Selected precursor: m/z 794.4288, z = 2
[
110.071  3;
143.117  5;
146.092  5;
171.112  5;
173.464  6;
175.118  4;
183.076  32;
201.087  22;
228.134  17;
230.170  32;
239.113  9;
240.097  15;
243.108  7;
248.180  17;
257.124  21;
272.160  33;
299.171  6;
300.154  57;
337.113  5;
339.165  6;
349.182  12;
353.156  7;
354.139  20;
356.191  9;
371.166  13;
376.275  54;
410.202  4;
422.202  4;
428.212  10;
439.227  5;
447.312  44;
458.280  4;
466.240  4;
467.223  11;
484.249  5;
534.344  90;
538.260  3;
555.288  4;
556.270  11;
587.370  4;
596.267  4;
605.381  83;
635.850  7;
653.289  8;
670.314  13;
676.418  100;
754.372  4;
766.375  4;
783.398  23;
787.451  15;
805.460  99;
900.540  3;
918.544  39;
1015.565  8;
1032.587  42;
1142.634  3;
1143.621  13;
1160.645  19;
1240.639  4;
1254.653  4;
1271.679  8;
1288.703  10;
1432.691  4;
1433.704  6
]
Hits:
1. (ac)-SAVQQNLEAASAK(tmt) - secure
PTMs: acetylation on the N-terminus and a TMT 6/10/11-plex tag on K13; Precursor error: -2.3 ppm; Cleavages seen: 11 of 12; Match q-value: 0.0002; Source protein: Carbonic anhydrase (CTHT_0069120, G0SH88); Position in protein: 2-14; Organism: Chaetomium thermophilum; Precursor neutral mass: 1586.843 Da; Order taken from the database: S1-A2
Peak assignments:
| m/z | ion |
|---|---|
| 376.275 | y1 |
| 447.312 | y2 |
| 534.344 | y3 |
| 605.381 | y4 |
| 676.418 | y5 |
| 805.460 | y6 |
| 918.544 | y7 |
| 1032.587 | y8 |
| 1160.645 | y9 |
| 1288.703 | y10 |
| 201.087 | b2 |
| 300.154 | b3 |
| 428.212 | b4 |
| 556.270 | b5 |
| 670.314 | b6 |
| 783.398 | b7 |
| 587.370 | y4-H2O |
| 787.451 | y6-H2O |
| 900.540 | y7-H2O |
| 1015.565 | y8-NH3 |
| 1142.634 | y9-H2O |
| 1143.621 | y9-NH3 |
| 1271.679 | y10-NH3 |
| 635.850 | y10-H2O 2+ |
| 183.076 | b2-H2O |
| 410.202 | b4-H2O |
| 538.260 | b5-H2O |
| 653.289 | b6-NH3 |
| 766.375 | b7-NH3 |
| 272.160 | a3 |
| 143.117 | int. AV-CO |
| 171.112 | int. AV |
| 228.134 | int. VQ |
| 243.108 | int. QN |
| 257.124 | int. QQ |
| 299.171 | int. AVQ |
| 356.191 | int. VQQ |
| 371.166 | int. QQN |
| 484.249 | int. QQNL |
| 230.170 | tag ion |

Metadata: Organism of origin: Thermochaetoides thermophila. The sample: strain: CGMCC 3.17990; material: mycelium; medium: CCM medium; time: 3 days growth; temperature: 30, 50 and 55 °C mixed in one TMT set; fraction: 10. Proteolytic enzyme: trypsin. Recorded with HCD fragmentation (instrument: Q Exactive Plus).